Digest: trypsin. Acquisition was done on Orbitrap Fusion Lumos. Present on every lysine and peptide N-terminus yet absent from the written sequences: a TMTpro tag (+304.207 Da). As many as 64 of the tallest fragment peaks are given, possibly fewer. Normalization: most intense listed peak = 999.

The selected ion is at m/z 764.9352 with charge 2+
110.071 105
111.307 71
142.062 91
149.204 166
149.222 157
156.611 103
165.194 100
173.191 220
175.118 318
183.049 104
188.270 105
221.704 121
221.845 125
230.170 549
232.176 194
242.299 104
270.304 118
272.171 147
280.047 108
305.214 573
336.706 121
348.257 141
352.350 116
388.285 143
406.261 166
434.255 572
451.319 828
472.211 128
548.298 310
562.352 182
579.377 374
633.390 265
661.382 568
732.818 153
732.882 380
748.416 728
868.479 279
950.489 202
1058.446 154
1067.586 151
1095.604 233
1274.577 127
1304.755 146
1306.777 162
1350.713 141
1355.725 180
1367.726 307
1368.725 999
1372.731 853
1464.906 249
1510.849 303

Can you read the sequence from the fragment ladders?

The precursor, m/z 764.9352 with charge state 2+, has neutral mass 1527.856 Da.

y series from the C-terminal end, starting value H2O + H+ (19.018):
y1 451.319: +432.301 = K(+304.21)
y2 579.377: +128.058 = Q
y4 868.479: +289.102 = a mass that would fit C + W
y6 1095.604: +227.125 = a mass that would fit A + R, or L/I + N, or Q + V
What is left from the last y ion to MH+: 433.26 = E with the terminal +304.21

b series, read from the N-terminus, starting from a proton (1.007):
b1 434.255: +433.248 = E with the terminal +304.21
b2 548.298: +114.043 = N
b3 661.382: +113.084 = L/I
b4 748.416: +87.034 = S
b? 950.489: +202.073 = a mass that would fit A + M, or C + V, or D + S
What is left from the last b ion to MH+ less water: 560.36 = a mass that would fit K(+304.21) + Q

These steps get as far as ENLS[gap 202.073]QK, leaving the gaps open. L is written for L/I.

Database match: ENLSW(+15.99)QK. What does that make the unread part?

W(+15.99) weighs 202.074, for the gap of 202.073.
The whole peptide comes to 1527.854 Da, against 1527.856 measured.

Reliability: high, 90%
Assignments: 305.214 intact tag; 406.261 a1; 434.255 b1; 451.319 y1; 548.298 b2; 562.352 y2-NH3; 579.377 y2; 633.390 a3; 661.382 b3; 748.416 b4; 868.479 y4; 950.489 b5; 1095.604 y6